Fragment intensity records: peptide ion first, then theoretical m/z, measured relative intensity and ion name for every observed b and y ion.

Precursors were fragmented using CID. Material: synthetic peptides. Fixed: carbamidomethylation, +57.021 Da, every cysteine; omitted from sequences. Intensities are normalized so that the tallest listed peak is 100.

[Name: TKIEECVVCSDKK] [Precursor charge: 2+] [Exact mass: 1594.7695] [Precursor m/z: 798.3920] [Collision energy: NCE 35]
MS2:
> 230.150 6 (b2)
> 275.208 34 (y2)
> 343.234 19 (b3)
> 381.179 2 (b6^2)
> 390.235 4 (y3)
> 418.221 1 (y7^2)
> 472.277 13 (b4)
> 477.267 10 (y4)
> 480.247 3 (b8^2)
> 498.236 7 (y8^2)
> 560.262 3 (b9^2)
> 562.757 5 (y9^2)
> 601.319 28 (b5)
> 627.279 17 (y10^2)
> 637.297 50 (y5)
> 661.292 4 (b11^2)
> 683.821 83 (y11^2)
> 725.339 13 (b12^2)
> 736.366 56 (y6)
> 747.868 10 (y12^2)
> 761.350 10 (b6)
> 835.434 15 (y7)
> 860.418 23 (b7)
> 959.487 47 (b8)
> 995.465 58 (y8)
> 1119.517 27 (b9)
> 1124.507 43 (y9)
> 1206.549 10 (b10)
> 1253.550 66 (y10)
> 1321.576 100 (b11)
> 1366.634 56 (y11)
> 1449.671 18 (b12)

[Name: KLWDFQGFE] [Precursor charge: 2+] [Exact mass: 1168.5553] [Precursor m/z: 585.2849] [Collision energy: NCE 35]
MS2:
> 242.186 10 (b2)
> 272.150 1 (b4^2)
> 295.129 23 (y2)
> 345.684 1 (b5^2)
> 352.150 33 (y3)
> 428.266 53 (b3)
> 438.224 6 (b7^2)
> 480.209 37 (y4)
> 511.758 57 (b8^2)
> 543.293 33 (b4)
> 627.277 27 (y5)
> 690.361 43 (b5)
> 742.304 39 (y6)
> 818.420 89 (b6)
> 875.441 40 (b7)
> 928.384 25 (y7)
> 1022.509 100 (b8)
> 1041.468 1 (y8)

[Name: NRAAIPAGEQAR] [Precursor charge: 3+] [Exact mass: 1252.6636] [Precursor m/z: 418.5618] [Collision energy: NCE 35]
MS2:
> 136.079 1 (b2^2)
> 175.119 1 (y1)
> 187.611 1 (y3^2)
> 207.116 1 (b4^2)
> 246.156 1 (y2)
> 252.132 1 (y4^2)
> 263.658 2 (b5^2)
> 271.151 1 (b2)
> 280.643 4 (y5^2)
> 312.185 14 (b6^2)
> 316.162 1 (y6^2)
> 342.188 1 (b3)
> 347.703 16 (b7^2)
> 364.688 100 (y7^2)
> 374.215 3 (y3)
> 376.214 6 (b8^2)
> 413.226 6 (b4)
> 440.735 3 (b9^2)
> 492.267 1 (y10^2)
> 503.257 4 (y4)
> 504.765 2 (b10^2)
> 526.310 48 (b5)
> 540.283 2 (b11^2)
> 560.279 12 (y5)
> 570.318 1 (y11^2)
> 631.316 5 (y6)
> 694.399 2 (b7)
> 728.369 6 (y7)
> 751.421 1 (b8)
> 841.453 1 (y8)
> 880.464 1 (b9)
> 912.490 1 (y9)

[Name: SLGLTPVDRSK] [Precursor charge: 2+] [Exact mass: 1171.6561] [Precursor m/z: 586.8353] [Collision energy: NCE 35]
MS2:
> 201.123 8 (b2)
> 234.145 2 (y2)
> 258.145 16 (b3)
> 351.201 9 (y6^2)
> 371.229 7 (b4)
> 390.246 14 (y3)
> 401.725 11 (y7^2)
> 458.267 13 (y8^2)
> 470.267 2 (b9^2)
> 472.277 24 (b5)
> 486.777 35 (y9^2)
> 505.273 7 (y4)
> 543.319 12 (y10^2)
> 569.329 60 (b6)
> 604.341 3 (y5)
> 668.398 3 (b7)
> 701.394 100 (y6)
> 783.425 8 (b8)
> 802.442 47 (y7)
> 915.526 6 (y8)
> 939.526 3 (b9)
> 972.547 12 (y9)
> 1026.558 7 (b10)
> 1085.631 1 (y10)

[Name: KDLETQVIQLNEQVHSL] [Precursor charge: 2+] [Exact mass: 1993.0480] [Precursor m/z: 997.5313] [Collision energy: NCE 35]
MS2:
> 356.193 19 (y3)
> 357.213 6 (b3)
> 455.261 8 (y4)
> 464.261 4 (b8^2)
> 470.248 4 (y8^2)
> 486.256 8 (b4)
> 528.290 5 (b9^2)
> 583.320 22 (y5)
> 584.832 8 (b10^2)
> 587.304 10 (b5)
> 590.820 1 (y10^2)
> 640.354 4 (y11^2)
> 704.383 12 (y12^2)
> 706.375 5 (b12^2)
> 712.362 25 (y6)
> 715.362 16 (b6)
> 754.907 11 (y13^2)
> 770.404 13 (b13^2)
> 814.430 55 (b7)
> 819.938 9 (b14^2)
> 826.405 56 (y7)
> 875.970 8 (y15^2)
> 888.468 87 (b15^2)
> 927.515 100 (b8)
> 931.984 96 (b16^2)
> 933.484 45 (y16^2)
> 939.489 58 (y8)
> 1055.573 43 (b9)
> 1067.548 57 (y9)
> 1168.657 42 (b10)
> 1180.632 93 (y10)
> 1279.700 35 (y11)
> 1282.700 20 (b11)
> 1407.759 16 (y12)
> 1411.743 25 (b12)
> 1508.807 31 (y13)
> 1539.801 17 (b13)
> 1637.849 11 (y14)
> 1638.870 60 (b14)
> 1750.933 7 (y15)
> 1865.960 4 (y16)

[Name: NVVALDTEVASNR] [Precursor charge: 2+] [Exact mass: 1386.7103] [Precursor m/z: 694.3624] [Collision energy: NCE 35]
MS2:
> 214.119 14 (b2)
> 289.162 22 (y2)
> 313.187 43 (b3)
> 338.175 1 (y6^2)
> 376.194 99 (y3)
> 384.224 36 (b4)
> 388.698 1 (y7^2)
> 446.212 1 (y8^2)
> 447.231 98 (y4)
> 497.308 42 (b5)
> 502.754 1 (y9^2)
> 538.273 1 (y10^2)
> 546.299 56 (y5)
> 587.807 43 (y11^2)
> 612.335 22 (b6)
> 637.341 1 (y12^2)
> 675.342 30 (y6)
> 713.383 17 (b7)
> 776.390 36 (y7)
> 842.425 34 (b8)
> 891.417 100 (y8)
> 941.494 75 (b9)
> 1004.501 59 (y9)
> 1012.531 87 (b10)
> 1075.538 94 (y10)
> 1099.563 23 (b11)
> 1174.606 72 (y11)
> 1213.606 4 (b12)

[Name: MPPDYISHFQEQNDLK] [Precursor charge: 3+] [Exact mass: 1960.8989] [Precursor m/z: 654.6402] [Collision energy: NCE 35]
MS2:
> 229.101 2 (b2)
> 260.197 3 (y2)
> 309.166 1 (y5^2)
> 326.153 1 (b3)
> 375.224 1 (y3)
> 437.717 1 (y7^2)
> 441.180 1 (b4)
> 471.213 1 (b8^2)
> 489.267 1 (y4)
> 511.251 1 (y8^2)
> 544.747 1 (b9^2)
> 579.781 2 (y9^2)
> 604.244 1 (b5)
> 608.776 1 (b10^2)
> 617.325 1 (y5)
> 673.298 1 (b11^2)
> 679.839 1 (y11^2)
> 717.328 2 (b6)
> 737.327 1 (b12^2)
> 746.368 1 (y6)
> 761.370 4 (y12^2)
> 794.348 1 (b13^2)
> 804.360 1 (b7)
> 818.884 3 (y13^2)
> 851.862 11 (b14^2)
> 867.410 100 (y14^2)
> 874.427 1 (y7)
> 908.404 2 (b15^2)
> 915.936 35 (y15^2)
> 941.419 1 (b8)
> 1021.495 1 (y8)
> 1088.487 1 (b9)
> 1158.554 1 (y9)
> 1216.546 1 (b10)
> 1245.586 1 (y10)
> 1345.588 1 (b11)
> 1587.690 1 (b13)

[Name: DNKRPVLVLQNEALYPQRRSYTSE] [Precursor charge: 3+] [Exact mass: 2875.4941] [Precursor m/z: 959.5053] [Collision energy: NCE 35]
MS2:
> 306.167 1 (b5^2)
> 358.172 1 (b3)
> 412.243 1 (b7^2)
> 449.723 1 (y7^2)
> 499.203 1 (y4)
> 514.273 2 (b4)
> 518.319 1 (b9^2)
> 562.278 2 (y9^2)
> 582.348 1 (b10^2)
> 586.235 1 (y5)
> 611.326 1 (b5)
> 639.370 1 (b11^2)
> 643.810 1 (y10^2)
> 700.352 1 (y11^2)
> 703.891 1 (b12^2)
> 710.394 1 (b6)
> 735.870 22 (y12^2)
> 739.410 2 (b13^2)
> 742.337 3 (y6)
> 800.392 2 (y13^2)
> 823.478 2 (b7)
> 857.413 3 (y14^2)
> 877.483 9 (b15^2)
> 898.438 2 (y7)
> 921.442 100 (y15^2)
> 977.984 2 (y16^2)
> 990.039 1 (b17^2)
> 1026.496 1 (y8)
> 1027.519 3 (y17^2)
> 1035.631 3 (b9)
> 1068.090 1 (b18^2)
> 1084.061 2 (y18^2)
> 1123.549 2 (y9)
> 1133.595 2 (y19^2)
> 1163.690 3 (b10)
> 1182.121 65 (y20^2)
> 1189.656 1 (b20^2)
> 1260.172 1 (y21^2)
> 1277.732 1 (b11)
> 1286.612 1 (y10)
> 1321.712 1 (b22^2)
> 1381.241 1 (y23^2)
> 1399.696 1 (y11)
> 1406.775 5 (b12)
> 1470.734 1 (y12)
> 1477.812 1 (b13)
> 1590.896 1 (b14)
> 1599.776 1 (y13)
> 1713.819 1 (y14)
> 1753.960 1 (b15)
> 1851.012 1 (b16)
> 1979.071 1 (b17)

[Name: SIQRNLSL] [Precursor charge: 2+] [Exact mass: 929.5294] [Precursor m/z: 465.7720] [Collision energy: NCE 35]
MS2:
> 132.102 2 (y1)
> 201.123 27 (b2)
> 219.134 50 (y2)
> 243.145 1 (b4^2)
> 300.167 2 (b5^2)
> 301.685 1 (y5^2)
> 329.182 6 (b3)
> 332.218 3 (y3)
> 356.709 20 (b6^2)
> 365.714 25 (y6^2)
> 400.225 96 (b7^2)
> 422.256 3 (y7^2)
> 446.261 4 (y4)
> 485.283 8 (b4)
> 599.326 10 (b5)
> 602.362 18 (y5)
> 712.410 100 (b6)
> 730.421 79 (y6)
> 799.442 45 (b7)
> 843.505 1 (y7)